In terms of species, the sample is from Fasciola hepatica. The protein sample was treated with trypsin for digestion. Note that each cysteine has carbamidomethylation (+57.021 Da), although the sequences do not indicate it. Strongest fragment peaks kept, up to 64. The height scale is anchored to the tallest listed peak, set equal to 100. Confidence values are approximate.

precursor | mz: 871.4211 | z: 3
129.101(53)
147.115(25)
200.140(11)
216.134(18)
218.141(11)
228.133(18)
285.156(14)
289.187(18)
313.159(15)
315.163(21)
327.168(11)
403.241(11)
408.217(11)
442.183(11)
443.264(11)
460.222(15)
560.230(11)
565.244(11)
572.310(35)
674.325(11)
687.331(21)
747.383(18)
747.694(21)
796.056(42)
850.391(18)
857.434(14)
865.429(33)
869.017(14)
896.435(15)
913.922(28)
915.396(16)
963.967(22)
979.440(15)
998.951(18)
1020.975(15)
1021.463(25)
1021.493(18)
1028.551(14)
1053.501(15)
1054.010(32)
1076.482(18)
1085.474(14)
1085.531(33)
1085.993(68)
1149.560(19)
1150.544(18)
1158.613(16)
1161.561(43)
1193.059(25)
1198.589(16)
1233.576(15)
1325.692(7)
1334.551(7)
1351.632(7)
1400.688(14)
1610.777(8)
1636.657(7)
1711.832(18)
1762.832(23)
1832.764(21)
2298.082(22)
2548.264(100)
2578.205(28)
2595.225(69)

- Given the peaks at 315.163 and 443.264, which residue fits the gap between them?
  Subtraction gives 128.101, which matches the residue mass of lysine (K) (128.095).

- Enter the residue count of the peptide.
  A total of 22 residues.

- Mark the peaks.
  147.115,y(1)
289.187,y(3)
979.440,y(8)
1610.777,y(13)
1711.832,y(14)
913.922,y(15) 2+
1020.975,y(17) 2+
2298.082,y(19)
1193.059,y(20) 2+
228.133,b(2)
315.163,b(3)
443.264,b(4)
572.310,b(5)
687.331,b(6)
1149.560,b(10)
1233.576,b(21) 2+
129.101,y(1)-H2O
1076.482,y(18)-H2O 2+
200.140,a(2)
865.429,precursor-H2O 3+

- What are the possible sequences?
  LNSKEDVDTFIEELREEM[Oxidation]EAAK
Certainty: near certain

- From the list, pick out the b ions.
  b2, b3, b4, b5, b6, b10 and b21.

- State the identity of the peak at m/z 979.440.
  The peak at m/z 979.440 is the ion y(8), which here means the last 8 residues (REEMEAAK), charge 1+.